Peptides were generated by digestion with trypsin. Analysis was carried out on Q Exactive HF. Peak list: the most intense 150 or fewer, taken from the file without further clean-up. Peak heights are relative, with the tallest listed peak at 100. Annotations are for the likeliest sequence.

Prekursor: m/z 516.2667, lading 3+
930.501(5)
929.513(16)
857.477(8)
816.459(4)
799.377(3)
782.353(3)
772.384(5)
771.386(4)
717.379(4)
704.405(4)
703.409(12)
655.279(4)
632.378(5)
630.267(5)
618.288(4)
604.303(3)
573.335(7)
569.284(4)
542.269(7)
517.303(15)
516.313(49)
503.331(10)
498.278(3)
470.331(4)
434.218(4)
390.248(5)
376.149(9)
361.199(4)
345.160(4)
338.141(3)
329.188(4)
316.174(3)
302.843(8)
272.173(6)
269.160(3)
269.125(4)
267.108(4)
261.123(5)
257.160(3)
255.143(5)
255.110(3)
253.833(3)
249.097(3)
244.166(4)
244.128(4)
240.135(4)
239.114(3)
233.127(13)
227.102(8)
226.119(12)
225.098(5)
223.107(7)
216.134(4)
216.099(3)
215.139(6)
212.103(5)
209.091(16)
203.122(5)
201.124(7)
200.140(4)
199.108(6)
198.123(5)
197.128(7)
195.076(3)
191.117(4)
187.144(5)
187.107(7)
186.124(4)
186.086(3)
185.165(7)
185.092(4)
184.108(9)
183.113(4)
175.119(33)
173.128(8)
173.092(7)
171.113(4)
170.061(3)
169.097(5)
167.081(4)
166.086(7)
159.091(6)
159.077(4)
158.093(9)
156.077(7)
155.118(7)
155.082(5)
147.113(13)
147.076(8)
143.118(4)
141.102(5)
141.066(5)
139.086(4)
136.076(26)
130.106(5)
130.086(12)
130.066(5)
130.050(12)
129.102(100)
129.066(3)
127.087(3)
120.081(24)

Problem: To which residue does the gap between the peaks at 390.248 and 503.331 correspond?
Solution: The two peaks differ by 113.083; this matches leucine or isoleucine (L/I), residue mass 113.084.

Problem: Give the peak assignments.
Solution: 175.12 -> y1, 390.25 -> y3, 503.33 -> y4, 632.38 -> y5, 703.41 -> y6, 929.51 -> y8, 604.30 -> y10++, 618.29 -> b5, 158.09 -> y1-NH3, 226.12 -> b2-NH3, 136.08 -> Y immonium

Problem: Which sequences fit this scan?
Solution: NKPYDPEAELSKR - 0.99

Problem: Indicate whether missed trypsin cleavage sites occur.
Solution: Missed cleavages: 1; C-terminal to K12.

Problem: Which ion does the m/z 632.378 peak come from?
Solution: The peak at m/z 632.378 is y5: the last 5 residues (ELSKR), charge 1+.

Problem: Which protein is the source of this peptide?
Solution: Uncharacterized protein (ALT_7123, A0AAN4TDF6, Aspergillus lentulus), residues 78 to 90.

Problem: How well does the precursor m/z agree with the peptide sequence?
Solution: Against the calculated m/z of 516.2669, the error is -0.3 ppm.